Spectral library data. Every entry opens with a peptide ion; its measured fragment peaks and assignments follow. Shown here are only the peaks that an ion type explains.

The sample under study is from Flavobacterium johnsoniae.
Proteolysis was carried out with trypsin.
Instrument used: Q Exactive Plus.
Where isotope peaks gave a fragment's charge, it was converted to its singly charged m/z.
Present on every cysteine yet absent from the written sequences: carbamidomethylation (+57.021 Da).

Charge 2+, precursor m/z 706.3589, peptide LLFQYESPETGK
	(101.071,5) (imm Q)
	(120.081,56) (imm F)
	(129.102,3) (y1-H2O)
	(147.112,3) (y1)
	(199.180,60) (a2)
	(204.134,8) (y2)
	(227.103,3) (internal PE)
	(227.175,52) (b2)
	(233.164,5) (internal LF-CO)
	(248.139,2) (internal FQ-CO)
	(261.159,4) (internal LF)
	(276.134,40) (internal FQ)
	(305.181,18) (y3)
	(328.150,4) (internal PET)
	(374.243,6) (b3)
	(389.217,4) (internal LFQ)
	(439.197,3) (internal FQY)
	(513.265,5) (y5-H2O)
	(531.277,52) (y5)
	(600.299,3) (y6-H2O)
	(618.308,41) (y6)
	(729.340,10) (y7-H2O)
	(747.350,34) (y7)
	(892.398,5) (y8-H2O)
	(910.413,100) (y8)
	(1020.462,23) (y9-H2O)
	(1021.446,27) (y9-NH3)
	(1038.472,27) (y9)
	(1167.526,3) (y10-H2O)
	(1168.518,6) (y10-NH3)
	(1185.540,43) (y10)
	(1298.617,4) (y11)
Match confidence: 0.99